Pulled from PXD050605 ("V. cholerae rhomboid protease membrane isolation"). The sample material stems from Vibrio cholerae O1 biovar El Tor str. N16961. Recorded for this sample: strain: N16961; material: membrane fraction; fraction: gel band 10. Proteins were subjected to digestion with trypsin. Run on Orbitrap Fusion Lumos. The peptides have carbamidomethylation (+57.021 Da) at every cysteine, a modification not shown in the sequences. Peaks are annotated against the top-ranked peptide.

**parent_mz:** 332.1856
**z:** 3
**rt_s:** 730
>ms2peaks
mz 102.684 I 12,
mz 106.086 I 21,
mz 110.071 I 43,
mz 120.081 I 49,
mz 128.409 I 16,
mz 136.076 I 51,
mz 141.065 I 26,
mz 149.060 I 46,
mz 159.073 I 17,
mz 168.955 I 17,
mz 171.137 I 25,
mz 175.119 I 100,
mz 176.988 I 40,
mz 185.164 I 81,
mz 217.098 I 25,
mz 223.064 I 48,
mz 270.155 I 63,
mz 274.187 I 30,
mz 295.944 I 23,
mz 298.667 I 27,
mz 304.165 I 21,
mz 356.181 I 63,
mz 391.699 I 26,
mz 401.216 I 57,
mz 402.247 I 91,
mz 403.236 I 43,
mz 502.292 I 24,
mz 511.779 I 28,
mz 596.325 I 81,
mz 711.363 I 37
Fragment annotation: 110.071 Imm-H, 175.119 y1, 185.164 a2, 270.155 y4²⁺, 274.187 y2, 298.667 y5²⁺, 356.181 y6²⁺, 391.699 y7²⁺, 402.247 y3, 596.325 y5
Leading candidate: LVADGHQVR - near certain
Precursor mass error: -0.6 ppm; Matched intensity: 49%; Bond coverage: 7 of 8; Protein's organism: Vibrio cholerae; Precursor neutral mass: 993.535 Da